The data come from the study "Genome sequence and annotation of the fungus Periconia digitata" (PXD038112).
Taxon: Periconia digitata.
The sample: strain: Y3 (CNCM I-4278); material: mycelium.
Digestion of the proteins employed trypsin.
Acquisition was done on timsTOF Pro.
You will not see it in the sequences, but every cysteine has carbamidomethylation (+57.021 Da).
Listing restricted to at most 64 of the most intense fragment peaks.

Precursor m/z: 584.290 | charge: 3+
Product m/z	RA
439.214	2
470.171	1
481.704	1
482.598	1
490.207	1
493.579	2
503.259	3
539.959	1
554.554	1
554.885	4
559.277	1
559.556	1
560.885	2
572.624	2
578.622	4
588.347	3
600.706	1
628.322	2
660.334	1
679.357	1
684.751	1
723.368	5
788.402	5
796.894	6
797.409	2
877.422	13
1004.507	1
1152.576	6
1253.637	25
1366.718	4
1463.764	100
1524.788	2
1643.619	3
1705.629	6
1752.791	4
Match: GTEPITFKPGMMVQSK
P(correct): 90%
Not ruled out: none found
Modified residues: none
Formula: C77H127N19O23S2
Calculated monoisotopic mass: 1749.8794 Da
Intensity explained: 79%
From protein: Cytochrome c oxidase polypeptide V (PDIGIT_LOCUS4177, A0A9W4U897)
Position in protein: 163-178
Neutral mass: 1749.848 Da
Residues whose order the peaks leave open: G1-T2, P9-K16
Assigned peaks:
m/z 439.214: y8++
m/z 503.259: y9++
m/z 578.622: p-NH3+++
m/z 723.368: y13-H2O++
m/z 788.402: y14-NH3++
m/z 796.894: y14++
m/z 877.422: y8
m/z 1152.576: y10
m/z 1253.637: y11
m/z 1366.718: y12
m/z 1463.764: y13